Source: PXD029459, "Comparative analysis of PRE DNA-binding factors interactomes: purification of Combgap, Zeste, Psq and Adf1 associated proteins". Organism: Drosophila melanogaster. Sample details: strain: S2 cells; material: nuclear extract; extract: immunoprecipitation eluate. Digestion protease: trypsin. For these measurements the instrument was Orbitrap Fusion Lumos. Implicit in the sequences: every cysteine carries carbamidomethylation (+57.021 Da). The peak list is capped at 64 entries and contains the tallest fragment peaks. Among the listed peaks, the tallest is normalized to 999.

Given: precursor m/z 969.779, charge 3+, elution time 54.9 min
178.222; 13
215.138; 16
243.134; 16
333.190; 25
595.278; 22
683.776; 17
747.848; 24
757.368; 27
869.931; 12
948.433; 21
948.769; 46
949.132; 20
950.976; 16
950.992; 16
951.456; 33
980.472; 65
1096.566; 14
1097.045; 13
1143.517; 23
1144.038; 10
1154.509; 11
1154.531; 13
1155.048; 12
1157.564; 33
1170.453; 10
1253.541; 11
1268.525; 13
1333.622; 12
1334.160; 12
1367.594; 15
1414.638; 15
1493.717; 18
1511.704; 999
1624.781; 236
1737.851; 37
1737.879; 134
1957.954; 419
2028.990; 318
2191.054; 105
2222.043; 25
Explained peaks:
- y3 +ASR, 333.190
- y5 +FD, 595.278
- y10, 1157.564
- y12 +PC, 1414.638
- y13 +P, 1511.704
- y14 +I, 1624.781
- y15 +I, 1737.879
- y16^2 +Y, 950.976
- y17 +G, 1957.954
- y18 +A, 2028.990
- b2 +IE, 243.134
- b10, 1170.453
- y13-H2O, 1493.717
- y13-NH3^2, 747.848
- a2, 215.138
Call: IEENDDYAGYIIPPCPPRPDFDASR
Confidence: 90%
Elemental formula: C128H187N33O43S
Theoretical neutral mass: 2906.3181 Da
Matched intensity: 79%
Backbone bonds with an ion: 11 of 24
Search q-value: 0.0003
Protein match: Sorting nexin 6, isoform B (Snx6, M9NDI3)
Protein positions: 122-146
Species: Drosophila melanogaster
Order taken from the database: I1-E2, E3-Y7, P14-C15, P16-D20, F21-D22, A23-R25